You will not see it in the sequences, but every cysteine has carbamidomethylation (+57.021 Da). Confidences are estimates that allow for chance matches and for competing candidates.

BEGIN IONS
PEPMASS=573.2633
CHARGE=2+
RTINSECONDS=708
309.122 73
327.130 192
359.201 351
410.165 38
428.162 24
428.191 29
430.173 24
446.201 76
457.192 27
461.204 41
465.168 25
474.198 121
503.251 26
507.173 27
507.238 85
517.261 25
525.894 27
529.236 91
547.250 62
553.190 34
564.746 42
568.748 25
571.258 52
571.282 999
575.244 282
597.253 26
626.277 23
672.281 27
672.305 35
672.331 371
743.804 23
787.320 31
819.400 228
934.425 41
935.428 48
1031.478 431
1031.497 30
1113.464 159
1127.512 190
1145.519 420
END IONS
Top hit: GGPDFTPDPSR (firm)
Modified residues: none | Monoisotopic mass: 1144.5149 Da | Cleavages seen: 7 of 10 | Protein match: Lipoprotein (Amuc_0081, B2ULD7) | Neutral mass: 1144.512 Da
Labelled peaks:
571.282,y_5
1031.478,y_9
1145.519,p
672.331,y_6
359.201,y_3
575.244,b_6
819.400,y_7
327.130,b_4
474.198,b_5
507.238,y_9-H2O^2+
446.201,a_5
309.122,b_4-H2O
547.250,a_6
935.428,y_8 isotope
564.746,p-NH3^2+
461.204,int. PDFT
934.425,y_8
672.305,b_7
787.320,b_8

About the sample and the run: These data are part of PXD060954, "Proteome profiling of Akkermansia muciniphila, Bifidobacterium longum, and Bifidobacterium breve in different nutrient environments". The specimen is from Akkermansia muciniphila ATCC BAA-835. Experimental condition: strain: ATCC BAA-835; treatment: monoculture; medium: BHI base medium; material: cell pellet; time: 24 h. Proteins were proteolysed with trypsin. Instrument used: timsTOF Pro.